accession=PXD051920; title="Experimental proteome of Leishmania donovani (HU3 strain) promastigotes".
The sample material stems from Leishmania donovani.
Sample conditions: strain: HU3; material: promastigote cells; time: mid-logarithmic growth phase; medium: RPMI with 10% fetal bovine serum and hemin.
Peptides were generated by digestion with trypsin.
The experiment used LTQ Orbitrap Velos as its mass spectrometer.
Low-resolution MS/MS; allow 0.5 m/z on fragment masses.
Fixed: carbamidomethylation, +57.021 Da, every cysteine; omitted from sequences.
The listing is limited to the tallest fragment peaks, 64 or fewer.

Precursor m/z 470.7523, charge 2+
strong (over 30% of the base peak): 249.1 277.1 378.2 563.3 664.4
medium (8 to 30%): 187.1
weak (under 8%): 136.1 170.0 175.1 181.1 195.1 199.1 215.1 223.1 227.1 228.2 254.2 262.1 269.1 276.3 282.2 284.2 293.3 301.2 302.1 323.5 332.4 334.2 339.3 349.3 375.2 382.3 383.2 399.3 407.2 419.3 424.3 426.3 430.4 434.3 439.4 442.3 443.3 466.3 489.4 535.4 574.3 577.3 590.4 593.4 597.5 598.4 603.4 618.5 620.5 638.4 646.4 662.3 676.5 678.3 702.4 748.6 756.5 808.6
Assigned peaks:
175.1: y1
466.3: y4
563.3: y5
282.2: y5²⁺
664.4: y6
277.1: b2
378.2: b3
249.1: a2
Likeliest peptide: YITPSGFR (prob. 90%)
Modified residues: none; Formula: C44H65N11O12; Mass error: +9.2 ppm; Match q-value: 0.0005